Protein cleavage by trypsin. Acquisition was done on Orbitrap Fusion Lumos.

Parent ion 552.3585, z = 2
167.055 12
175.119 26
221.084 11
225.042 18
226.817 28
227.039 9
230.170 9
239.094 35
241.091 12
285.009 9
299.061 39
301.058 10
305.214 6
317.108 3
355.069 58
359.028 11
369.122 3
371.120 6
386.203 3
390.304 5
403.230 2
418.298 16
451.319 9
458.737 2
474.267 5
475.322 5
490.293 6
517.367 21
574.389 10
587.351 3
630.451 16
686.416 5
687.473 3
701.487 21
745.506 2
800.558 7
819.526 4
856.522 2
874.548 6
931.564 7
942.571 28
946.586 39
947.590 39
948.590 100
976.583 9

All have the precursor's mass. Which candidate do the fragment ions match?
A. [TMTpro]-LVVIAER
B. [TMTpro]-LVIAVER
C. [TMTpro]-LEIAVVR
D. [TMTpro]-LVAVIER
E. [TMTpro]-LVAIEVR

Option: B; peptide: [TMTpro]-LVIAVER. Looking at matched b and y ions, we get 6 for A, 10 for B, 3 for C, 7 for D and 7 for E.

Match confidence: 99%
Annotated peaks: 175.119 is y1 | 403.230 is y3 | 474.267 is y4 | 587.351 is y5 | 686.416 is y6 | 418.298 is b1 | 517.367 is b2 | 630.451 is b3 | 701.487 is b4 | 800.558 is b5 | 386.203 is y3-NH3 | 390.304 is a1 | 305.214 is tag ion